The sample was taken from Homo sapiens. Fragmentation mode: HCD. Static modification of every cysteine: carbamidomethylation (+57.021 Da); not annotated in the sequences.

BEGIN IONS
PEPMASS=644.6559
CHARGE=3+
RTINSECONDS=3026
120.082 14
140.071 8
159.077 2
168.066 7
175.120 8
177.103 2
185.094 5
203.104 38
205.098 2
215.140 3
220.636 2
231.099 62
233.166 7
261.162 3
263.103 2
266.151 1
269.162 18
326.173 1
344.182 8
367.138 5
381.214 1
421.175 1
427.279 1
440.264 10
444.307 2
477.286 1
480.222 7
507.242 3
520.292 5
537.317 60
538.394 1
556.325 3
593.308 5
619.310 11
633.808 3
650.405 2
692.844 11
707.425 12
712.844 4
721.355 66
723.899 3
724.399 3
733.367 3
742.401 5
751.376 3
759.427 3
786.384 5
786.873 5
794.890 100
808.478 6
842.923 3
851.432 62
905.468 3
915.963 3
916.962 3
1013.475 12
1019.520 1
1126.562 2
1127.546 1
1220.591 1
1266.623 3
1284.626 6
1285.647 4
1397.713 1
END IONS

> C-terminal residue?
It is arginine (R).

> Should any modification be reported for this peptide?
No, none.

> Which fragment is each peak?
175.120	y_1 +R
444.307	y_3 +LR
759.427	y_5 +WE
619.310	y_9++
692.844	y_10++ +F
721.355	y_11++ +G
794.890	y_12++ +F
851.432	y_13++ +I
231.099	b_2 +TE
344.182	b_3 +I
427.279	y_3-NH3
556.325	y_4-NH3
742.401	y_5-NH3
905.468	y_6-NH3
1220.591	y_9-NH3
712.844	y_11-NH3++
786.384	y_12-NH3++
842.923	y_13-NH3++
326.173	b_3-H2O
203.104	a_2
177.103	internal-FG-CO
205.098	internal-FG
233.166	internal-IF-CO
261.162	internal-IF
120.082	imm(F)

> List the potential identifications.
TEIFGFSNNYWELRR
Match probability: 99%
Other contenders: none close

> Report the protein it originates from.
Sister chromatid cohesion protein DCC1 (DSCC1, Q9BVC3), residues 116 to 130.

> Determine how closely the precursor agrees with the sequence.
The m/z should be 644.6515 in theory, so the error is +6.9 ppm.